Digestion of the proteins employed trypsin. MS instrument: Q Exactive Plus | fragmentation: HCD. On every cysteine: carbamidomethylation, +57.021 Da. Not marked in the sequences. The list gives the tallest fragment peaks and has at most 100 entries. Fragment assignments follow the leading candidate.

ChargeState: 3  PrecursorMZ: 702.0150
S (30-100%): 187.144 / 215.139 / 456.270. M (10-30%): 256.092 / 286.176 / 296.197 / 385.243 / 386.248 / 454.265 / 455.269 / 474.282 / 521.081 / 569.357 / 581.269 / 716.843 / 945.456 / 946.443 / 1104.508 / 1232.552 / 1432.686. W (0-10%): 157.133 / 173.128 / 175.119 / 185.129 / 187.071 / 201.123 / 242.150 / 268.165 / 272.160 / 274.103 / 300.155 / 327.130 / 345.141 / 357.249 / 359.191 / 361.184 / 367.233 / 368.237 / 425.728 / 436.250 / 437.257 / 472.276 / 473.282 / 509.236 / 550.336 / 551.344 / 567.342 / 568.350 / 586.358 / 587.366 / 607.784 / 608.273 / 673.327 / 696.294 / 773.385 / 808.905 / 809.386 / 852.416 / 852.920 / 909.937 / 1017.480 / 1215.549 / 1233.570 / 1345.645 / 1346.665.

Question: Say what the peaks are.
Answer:
175.119: y1
361.184: y3
581.269: y5
696.294: y6
809.386: y7
946.443: y8
1017.480: y9
509.236: y9++
1104.508: y10
1232.552: y11
1345.645: y12
673.327: y12++
1432.686: y13
716.843: y13++
773.385: y14++
808.905: y15++
852.416: y16++
909.937: y17++
945.456: y18++
215.139: b2
286.176: b3
1215.549: y11-NH3
607.784: y11-H2O++
608.273: y11-NH3++
268.165: b3-H2O
187.144: a2
157.133: int. LA-CO
173.128: int. LS-CO
185.129: int. LA
187.071: int. AD
201.123: int. LS
242.150: int. IQ
256.092: int. ADS-H2O
272.160: int. SAL
274.103: int. ADS
300.155: int. LAD
345.141: int. ADSA
359.191: int. SALS
385.243: int. ALSI
852.920: y16++ iso1

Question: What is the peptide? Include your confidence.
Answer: TLADSALSIQSAHIDGYGER
Conf.: 99%

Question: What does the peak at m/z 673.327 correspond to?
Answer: m/z 673.327 is y12++: the last 12 residues (IQSAHIDGYGER), charge 2+.

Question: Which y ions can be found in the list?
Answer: y1, y3, y5, y6, y7, y8, y9, y10, y11, y12, y13, y14, y15, y16, y17 and y18.

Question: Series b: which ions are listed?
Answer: b2 and b3.